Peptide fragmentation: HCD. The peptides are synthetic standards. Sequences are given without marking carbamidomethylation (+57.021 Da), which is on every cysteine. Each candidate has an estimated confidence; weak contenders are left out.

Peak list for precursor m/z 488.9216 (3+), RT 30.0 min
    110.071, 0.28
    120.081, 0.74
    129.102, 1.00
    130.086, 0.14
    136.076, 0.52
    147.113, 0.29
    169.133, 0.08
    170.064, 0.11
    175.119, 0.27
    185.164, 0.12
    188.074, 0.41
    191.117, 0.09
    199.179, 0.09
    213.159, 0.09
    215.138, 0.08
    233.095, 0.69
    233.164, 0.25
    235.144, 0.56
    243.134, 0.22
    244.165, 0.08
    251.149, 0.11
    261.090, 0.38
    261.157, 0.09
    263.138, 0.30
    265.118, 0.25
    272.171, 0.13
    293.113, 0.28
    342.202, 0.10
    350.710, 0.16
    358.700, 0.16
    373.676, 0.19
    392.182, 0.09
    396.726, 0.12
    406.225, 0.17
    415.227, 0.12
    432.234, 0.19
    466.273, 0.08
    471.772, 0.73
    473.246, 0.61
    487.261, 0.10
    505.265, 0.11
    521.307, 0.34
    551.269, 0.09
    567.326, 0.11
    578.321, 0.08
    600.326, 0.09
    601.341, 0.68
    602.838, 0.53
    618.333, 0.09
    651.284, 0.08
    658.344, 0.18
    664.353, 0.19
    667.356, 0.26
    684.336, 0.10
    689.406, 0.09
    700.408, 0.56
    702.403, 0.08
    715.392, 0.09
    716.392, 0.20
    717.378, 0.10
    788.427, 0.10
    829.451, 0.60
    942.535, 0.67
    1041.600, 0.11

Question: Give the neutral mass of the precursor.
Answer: First m/z − 1.00728, then × 3: 1463.743 Da.

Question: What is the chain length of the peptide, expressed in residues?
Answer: It has 12 residues.

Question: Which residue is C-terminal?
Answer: R, arginine.

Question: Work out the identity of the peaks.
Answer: y1 at 175.119 | y2 at 272.171 | y4 at 473.246 | y5 at 601.341 | y6 at 700.408 | y6^2 at 350.710 | y7 at 829.451 | y7^2 at 415.227 | y8 at 942.535 | y8^2 at 471.772 | y9 at 1041.600 | y9^2 at 521.307 | y10^2 at 602.838 | y11^2 at 667.356 | b2 at 261.090 | y7-18^2 at 406.225 | a2 at 233.095 | internal-VL-28 at 185.164 | internal-VL at 213.159 | internal-LE-28 at 215.138 | internal-YV-28 at 235.144 | internal-LE at 243.134 | internal-YV at 263.138 | internal-EY-28 at 265.118 | internal-EY at 293.113 | internal-VLE at 342.202 | internal-EYV at 392.182 | internal-EYVL at 505.265 | immonium Y at 136.076

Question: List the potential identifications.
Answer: {"MEYVLEVKNSPR": "99%"}

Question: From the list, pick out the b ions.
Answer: b2.

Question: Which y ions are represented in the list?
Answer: y1, y2, y4, y5, y6, y7, y8, y9, y10 and y11.